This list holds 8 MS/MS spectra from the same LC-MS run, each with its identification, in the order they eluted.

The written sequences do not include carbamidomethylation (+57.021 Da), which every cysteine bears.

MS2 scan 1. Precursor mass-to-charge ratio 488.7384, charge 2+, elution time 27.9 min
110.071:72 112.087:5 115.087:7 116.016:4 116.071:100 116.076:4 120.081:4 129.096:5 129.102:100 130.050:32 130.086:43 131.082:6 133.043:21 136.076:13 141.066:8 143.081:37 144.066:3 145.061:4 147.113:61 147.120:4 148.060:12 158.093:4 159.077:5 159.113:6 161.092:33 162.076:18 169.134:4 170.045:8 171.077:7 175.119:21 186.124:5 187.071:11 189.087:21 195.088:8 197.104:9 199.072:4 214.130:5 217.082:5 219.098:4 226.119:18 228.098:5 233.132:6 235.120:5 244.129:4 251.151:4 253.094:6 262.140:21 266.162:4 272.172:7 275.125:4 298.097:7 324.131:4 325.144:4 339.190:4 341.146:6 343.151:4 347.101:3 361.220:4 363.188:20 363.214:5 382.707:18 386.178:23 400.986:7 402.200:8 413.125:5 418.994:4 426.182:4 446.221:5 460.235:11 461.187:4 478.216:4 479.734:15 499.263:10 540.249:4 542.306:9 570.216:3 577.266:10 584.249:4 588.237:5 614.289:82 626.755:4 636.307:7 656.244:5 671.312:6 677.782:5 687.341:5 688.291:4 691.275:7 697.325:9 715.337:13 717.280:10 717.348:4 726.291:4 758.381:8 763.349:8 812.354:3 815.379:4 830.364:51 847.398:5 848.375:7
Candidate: GRGDLDTDK, 99%
Peak assignments: imm R-NH3 = 112.087 | y1-H2O = 129.102 | y1-NH3 = 130.086 | y1 = 147.113 | b2-NH3 = 197.104 | b2 = 214.130 | y2-H2O = 244.129 | y2 = 262.140 | y3 = 363.188 | b4 = 386.178 | y4-NH3 = 461.187 | y4 = 478.216 | parent-H2O++ = 479.734 | b5 = 499.263 | b6 = 614.289 | a7 = 687.341 | b7-H2O = 697.325 | b7 = 715.337 | y7 = 763.349 | b8-H2O = 812.354 | b8 = 830.364

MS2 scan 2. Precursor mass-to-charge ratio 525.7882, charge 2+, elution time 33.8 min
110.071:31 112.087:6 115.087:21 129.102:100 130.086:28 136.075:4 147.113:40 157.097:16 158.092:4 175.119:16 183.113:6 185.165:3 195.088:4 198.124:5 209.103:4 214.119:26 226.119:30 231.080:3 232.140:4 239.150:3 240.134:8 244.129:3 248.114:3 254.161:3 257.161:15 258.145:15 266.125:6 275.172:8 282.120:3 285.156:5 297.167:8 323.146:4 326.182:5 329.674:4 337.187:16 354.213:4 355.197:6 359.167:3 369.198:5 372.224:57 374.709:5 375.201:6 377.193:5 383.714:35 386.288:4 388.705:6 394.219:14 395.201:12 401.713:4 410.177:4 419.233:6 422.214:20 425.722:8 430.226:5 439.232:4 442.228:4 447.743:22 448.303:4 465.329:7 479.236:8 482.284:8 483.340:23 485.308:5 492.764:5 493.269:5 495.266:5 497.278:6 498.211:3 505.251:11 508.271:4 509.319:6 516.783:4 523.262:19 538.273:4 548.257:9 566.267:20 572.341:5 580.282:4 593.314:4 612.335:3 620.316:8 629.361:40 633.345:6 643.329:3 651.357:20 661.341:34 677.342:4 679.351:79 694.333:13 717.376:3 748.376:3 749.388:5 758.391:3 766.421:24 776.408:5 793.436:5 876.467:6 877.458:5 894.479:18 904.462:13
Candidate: GVGAHGSLPQK, 99%
Peak assignments: imm H = 110.071 | a2 = 129.102 | y1-NH3 = 130.086 | y1 = 147.113 | b2 = 157.097 | internal HG = 195.088 | internal PQ-CO = 198.124 | internal AH = 209.103 | b3 = 214.119 | internal PQ = 226.119 | y2-H2O = 257.161 | y2-NH3 = 258.145 | internal GAH = 266.125 | y2 = 275.172 | internal HGS = 282.120 | b4 = 285.156 | internal GAHG = 323.146 | y3-H2O = 354.213 | y3-NH3 = 355.197 | y3 = 372.224 | y7-H2O++ = 374.709 | y7-NH3++ = 375.201 | y7++ = 383.714 | b9++ = 388.705 | a5 = 394.219 | internal HGSL = 395.201 | y8++ = 419.233 | b5 = 422.214 | y9-NH3++ = 439.232 | y9++ = 447.743 | b6 = 479.236 | y4 = 485.308 | y10++ = 497.278 | parent-H2O++ = 516.783 | a7 = 538.273 | b7-H2O = 548.257 | b7 = 566.267 | y5 = 572.341 | y6-NH3 = 612.335 | y6 = 629.361 | a8 = 651.357 | b8-H2O = 661.341 | b8 = 679.351 | y7-NH3 = 749.388 | b9-H2O = 758.391 | y7 = 766.421 | b9 = 776.408 | y9-H2O = 876.467 | y9-NH3 = 877.458 | y9 = 894.479 | b10 = 904.462

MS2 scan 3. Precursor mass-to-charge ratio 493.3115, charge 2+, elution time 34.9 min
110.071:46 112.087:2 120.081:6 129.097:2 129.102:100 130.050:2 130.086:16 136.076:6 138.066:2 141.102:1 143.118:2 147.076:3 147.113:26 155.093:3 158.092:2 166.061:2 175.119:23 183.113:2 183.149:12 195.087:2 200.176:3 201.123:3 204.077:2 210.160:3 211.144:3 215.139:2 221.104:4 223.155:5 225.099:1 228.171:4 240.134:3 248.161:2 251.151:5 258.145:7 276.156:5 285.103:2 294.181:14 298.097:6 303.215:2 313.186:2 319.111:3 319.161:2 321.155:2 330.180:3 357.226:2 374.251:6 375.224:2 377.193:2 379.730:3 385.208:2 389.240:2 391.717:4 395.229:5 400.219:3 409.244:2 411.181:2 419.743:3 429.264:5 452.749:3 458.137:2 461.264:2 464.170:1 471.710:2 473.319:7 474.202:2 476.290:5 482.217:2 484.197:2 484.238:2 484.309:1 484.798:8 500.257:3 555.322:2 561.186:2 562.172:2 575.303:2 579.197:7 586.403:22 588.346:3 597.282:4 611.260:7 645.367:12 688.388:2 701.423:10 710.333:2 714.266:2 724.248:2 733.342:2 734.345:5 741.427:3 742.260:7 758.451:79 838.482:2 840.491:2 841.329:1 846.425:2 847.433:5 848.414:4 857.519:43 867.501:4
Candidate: KVGDLVAKR, 99%
Peak assignments: imm R-NH3 = 112.087 | y1-NH3 = 158.092 | y1 = 175.119 | a2 = 200.176 | b2-H2O = 210.160 | b2-NH3 = 211.144 | b2 = 228.171 | y2 = 303.215 | y3-NH3 = 357.226 | y3 = 374.251 | y7++ = 379.730 | internal VGDL = 385.208 | b4 = 400.219 | y8++ = 429.264 | y4 = 473.319 | parent-H2O++ = 484.309 | parent-NH3++ = 484.798 | y5 = 586.403 | y6 = 701.423 | y7-NH3 = 741.427 | y7 = 758.451 | y8-NH3 = 840.491 | y8 = 857.519
Probable co-eluting peptide: M[Oxidation]HAQILEK/2 at m/z 493.26, with y1 = 147.113 | y2 = 276.156 | b2 = 285.103 | y3 = 389.240 | b4 = 484.197 | b5 = 597.282 | y7 = 838.482

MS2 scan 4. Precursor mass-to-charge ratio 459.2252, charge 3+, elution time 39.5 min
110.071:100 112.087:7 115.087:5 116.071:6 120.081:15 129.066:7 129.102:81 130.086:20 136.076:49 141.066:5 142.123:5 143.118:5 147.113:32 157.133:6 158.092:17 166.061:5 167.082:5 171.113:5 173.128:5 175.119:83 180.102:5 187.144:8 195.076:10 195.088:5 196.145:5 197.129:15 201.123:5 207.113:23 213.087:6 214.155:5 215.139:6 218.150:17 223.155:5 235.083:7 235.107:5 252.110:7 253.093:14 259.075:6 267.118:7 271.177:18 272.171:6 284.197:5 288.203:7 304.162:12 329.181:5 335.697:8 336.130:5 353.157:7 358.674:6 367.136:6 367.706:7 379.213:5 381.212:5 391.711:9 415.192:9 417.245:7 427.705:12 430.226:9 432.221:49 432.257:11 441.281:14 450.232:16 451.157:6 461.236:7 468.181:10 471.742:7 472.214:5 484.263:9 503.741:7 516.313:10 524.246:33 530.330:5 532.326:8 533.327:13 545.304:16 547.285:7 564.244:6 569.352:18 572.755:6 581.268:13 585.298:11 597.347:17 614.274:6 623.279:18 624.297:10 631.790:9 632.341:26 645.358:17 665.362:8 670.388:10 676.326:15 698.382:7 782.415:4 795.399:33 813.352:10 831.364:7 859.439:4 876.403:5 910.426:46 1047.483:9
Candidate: ITNHDYSIQER, 99%
Peak assignments: imm H = 110.071 | imm R-NH3 = 112.087 | imm Y = 136.076 | y1-NH3 = 158.092 | internal SI-CO = 173.128 | y1 = 175.119 | a2 = 187.144 | b2-H2O = 197.129 | internal SI = 201.123 | b2 = 215.139 | internal NH = 252.110 | internal HD = 253.093 | y2 = 304.162 | b3 = 329.181 | internal TNH = 353.157 | internal NHD = 367.136 | y3-NH3 = 415.192 | y3 = 432.221 | internal TNHD = 468.181 | y8++ = 524.246 | y4 = 545.304 | b5-NH3 = 564.244 | y9-NH3++ = 572.755 | b5 = 581.268 | y10-NH3++ = 623.279 | y10++ = 631.790 | y5 = 632.341 | y6 = 795.399 | b7-H2O = 813.352 | b7 = 831.364 | y7 = 910.426 | y8 = 1047.483

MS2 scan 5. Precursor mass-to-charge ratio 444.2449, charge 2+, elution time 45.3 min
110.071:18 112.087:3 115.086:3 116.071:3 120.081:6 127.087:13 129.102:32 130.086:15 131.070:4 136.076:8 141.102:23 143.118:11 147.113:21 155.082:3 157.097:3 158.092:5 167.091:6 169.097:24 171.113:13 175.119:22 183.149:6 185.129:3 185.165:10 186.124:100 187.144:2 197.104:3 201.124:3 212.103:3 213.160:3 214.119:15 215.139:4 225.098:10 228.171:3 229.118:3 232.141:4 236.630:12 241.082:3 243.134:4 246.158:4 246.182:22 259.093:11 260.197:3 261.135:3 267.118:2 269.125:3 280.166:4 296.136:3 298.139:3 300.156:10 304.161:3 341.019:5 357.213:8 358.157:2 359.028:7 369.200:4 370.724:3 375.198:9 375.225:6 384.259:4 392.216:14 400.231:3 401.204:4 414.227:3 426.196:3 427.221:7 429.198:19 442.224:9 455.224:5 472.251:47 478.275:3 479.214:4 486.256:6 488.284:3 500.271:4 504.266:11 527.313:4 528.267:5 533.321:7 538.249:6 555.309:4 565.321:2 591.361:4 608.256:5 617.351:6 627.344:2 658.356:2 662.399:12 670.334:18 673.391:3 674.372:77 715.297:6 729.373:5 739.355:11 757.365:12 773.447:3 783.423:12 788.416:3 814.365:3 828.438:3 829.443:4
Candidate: NVGLEEVK, 99%
Peak assignments: y1-H2O = 129.102 | y1-NH3 = 130.086 | y1 = 147.113 | a2 = 186.124 | b2 = 214.119 | y2-H2O = 228.171 | y2 = 246.182 | internal GLE = 300.156 | y3-H2O = 357.213 | y3 = 375.225 | internal GLEE = 429.198 | y4-H2O = 486.256 | y4 = 504.266 | y5 = 617.351 | y6 = 674.372 | y7 = 773.447

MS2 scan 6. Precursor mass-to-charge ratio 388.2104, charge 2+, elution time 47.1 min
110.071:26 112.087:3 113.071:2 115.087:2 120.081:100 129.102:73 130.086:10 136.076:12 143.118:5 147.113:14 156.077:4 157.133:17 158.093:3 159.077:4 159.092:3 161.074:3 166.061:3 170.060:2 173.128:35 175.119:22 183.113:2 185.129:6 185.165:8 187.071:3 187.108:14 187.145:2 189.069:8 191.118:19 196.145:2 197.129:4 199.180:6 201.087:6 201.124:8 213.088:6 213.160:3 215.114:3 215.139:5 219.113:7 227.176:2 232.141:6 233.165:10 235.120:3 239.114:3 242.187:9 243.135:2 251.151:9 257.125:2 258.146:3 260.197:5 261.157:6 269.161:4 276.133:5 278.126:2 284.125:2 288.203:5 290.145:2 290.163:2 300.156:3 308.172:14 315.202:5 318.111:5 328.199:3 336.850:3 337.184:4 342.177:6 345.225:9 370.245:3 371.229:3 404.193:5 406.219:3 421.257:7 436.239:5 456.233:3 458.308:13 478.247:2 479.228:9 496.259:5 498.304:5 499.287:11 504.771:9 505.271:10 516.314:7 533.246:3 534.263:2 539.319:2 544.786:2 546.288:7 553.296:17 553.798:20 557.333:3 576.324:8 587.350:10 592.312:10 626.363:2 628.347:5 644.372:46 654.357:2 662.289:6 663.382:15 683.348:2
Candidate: MGELIGR, 98%
Peak assignments: imm R-NH3 = 112.087 | y1-NH3 = 158.093 | a2 = 161.074 | y1 = 175.119 | b2 = 189.069 | y2-NH3 = 215.114 | y2 = 232.141 | b3 = 318.111 | y3-NH3 = 328.199 | y3 = 345.225 | y4 = 458.308 | y5 = 587.350 | y6-H2O = 626.363 | y6 = 644.372

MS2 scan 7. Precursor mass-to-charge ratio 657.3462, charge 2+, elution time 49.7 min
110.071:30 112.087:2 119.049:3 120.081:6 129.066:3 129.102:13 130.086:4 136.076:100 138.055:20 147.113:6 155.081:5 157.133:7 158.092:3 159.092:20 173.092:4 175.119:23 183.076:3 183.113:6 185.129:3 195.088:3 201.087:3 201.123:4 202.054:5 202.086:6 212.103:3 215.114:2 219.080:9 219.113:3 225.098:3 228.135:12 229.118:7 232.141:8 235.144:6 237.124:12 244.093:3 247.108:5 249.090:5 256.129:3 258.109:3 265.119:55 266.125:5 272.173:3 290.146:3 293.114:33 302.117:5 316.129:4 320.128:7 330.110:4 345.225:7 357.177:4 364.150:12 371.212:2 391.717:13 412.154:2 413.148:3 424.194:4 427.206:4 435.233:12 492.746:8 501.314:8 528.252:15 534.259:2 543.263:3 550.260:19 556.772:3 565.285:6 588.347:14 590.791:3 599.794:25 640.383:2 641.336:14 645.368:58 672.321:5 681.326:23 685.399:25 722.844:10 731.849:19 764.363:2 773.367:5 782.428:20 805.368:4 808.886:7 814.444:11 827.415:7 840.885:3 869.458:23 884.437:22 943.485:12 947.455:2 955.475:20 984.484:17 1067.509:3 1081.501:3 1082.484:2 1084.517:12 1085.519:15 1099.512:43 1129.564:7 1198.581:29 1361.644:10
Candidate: ALWEEPGKVER, 90%
Peak assignments: imm R-NH3 = 112.087 | a2 = 157.133 | y1-NH3 = 158.092 | imm W = 159.092 | y1 = 175.119 | b2 = 185.129 | b3 = 371.212 | y9-NH3++ = 556.772 | y9++ = 565.285 | y5 = 588.347 | y6 = 685.399 | y7 = 814.444 | y8 = 943.485 | y9 = 1129.564
Probable co-eluting peptide: YEAM[Oxidation]TYVDDSHGSGVLGR/3 at m/z 658.29, with y2 = 232.141 | b2 = 293.114 | y3 = 345.225 | b3 = 364.150 | y5 = 501.314 | y7 = 645.368 | y8 = 782.428 | y9 = 869.458 | y10 = 984.484 | y11 = 1099.512 | y12 = 1198.581 | y13 = 1361.644

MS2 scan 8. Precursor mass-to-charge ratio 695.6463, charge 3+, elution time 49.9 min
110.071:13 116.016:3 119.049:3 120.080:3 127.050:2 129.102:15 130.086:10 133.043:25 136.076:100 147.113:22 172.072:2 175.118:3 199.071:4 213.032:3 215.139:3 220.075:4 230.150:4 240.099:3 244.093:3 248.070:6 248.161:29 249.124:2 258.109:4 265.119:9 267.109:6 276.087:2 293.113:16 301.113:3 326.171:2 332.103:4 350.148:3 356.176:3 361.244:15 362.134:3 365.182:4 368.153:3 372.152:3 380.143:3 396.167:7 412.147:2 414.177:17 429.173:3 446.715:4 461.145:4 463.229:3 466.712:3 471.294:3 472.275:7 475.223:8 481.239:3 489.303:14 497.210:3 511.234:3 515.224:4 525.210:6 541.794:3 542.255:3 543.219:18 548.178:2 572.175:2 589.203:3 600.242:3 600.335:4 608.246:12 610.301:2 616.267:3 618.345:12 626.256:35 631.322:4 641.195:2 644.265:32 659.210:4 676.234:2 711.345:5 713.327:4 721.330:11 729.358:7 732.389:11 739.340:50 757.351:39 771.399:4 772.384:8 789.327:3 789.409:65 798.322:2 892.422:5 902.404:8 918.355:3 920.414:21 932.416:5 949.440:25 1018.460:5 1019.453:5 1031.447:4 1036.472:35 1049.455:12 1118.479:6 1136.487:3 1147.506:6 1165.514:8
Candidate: EFHETIYESCGNEQLTK, 99%
Peak assignments: imm H = 110.071 | imm F = 120.080 | y1-H2O = 129.102 | y1-NH3 = 130.086 | imm C(cam) = 133.043 | imm Y = 136.076 | y1 = 147.113 | internal GN = 172.072 | internal TI = 215.139 | internal SC-CO = 220.075 | y2-H2O = 230.150 | internal EQ-H2O = 240.099 | internal NE = 244.093 | internal SC = 248.070 | y2 = 248.161 | a2 = 249.124 | internal EQ = 258.109 | internal YE-CO = 265.119 | internal HE = 267.109 | internal YE = 293.113 | internal GNE = 301.113 | internal CGN = 332.103 | internal HET-H2O = 350.148 | y3 = 361.244 | internal YES-H2O = 362.134 | internal HET = 368.153 | internal NEQ = 372.152 | internal YES = 380.143 | b3-H2O = 396.167 | b3 = 414.177 | internal GNEQ = 429.173 | internal CGNE = 461.145 | y8-NH3++ = 466.712 | y4-H2O = 471.294 | y4-NH3 = 472.275 | y8++ = 475.223 | internal HETI = 481.239 | y4 = 489.303 | a4 = 515.224 | b4-H2O = 525.210 | b4 = 543.219 | y5-H2O = 600.335 | y5 = 618.345 | b5-H2O = 626.256 | b5 = 644.265 | y12++ = 721.330 | a6 = 729.358 | y6 = 732.389 | b6-H2O = 739.340 | b6 = 757.351 | y7-H2O = 771.399 | y7-NH3 = 772.384 | y7 = 789.409 | a7 = 892.422 | b7-H2O = 902.404 | b7 = 920.414 | y8-NH3 = 932.416 | y8 = 949.440 | y9-H2O = 1018.460 | y9-NH3 = 1019.453 | b8-H2O = 1031.447 | y9 = 1036.472 | b8 = 1049.455 | b9-H2O = 1118.479 | b9 = 1136.487 | y10-H2O = 1147.506 | y10 = 1165.514

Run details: Digestion was done with trypsin. The instrument was Orbitrap Exploris 480, and the fragmentation method was HCD.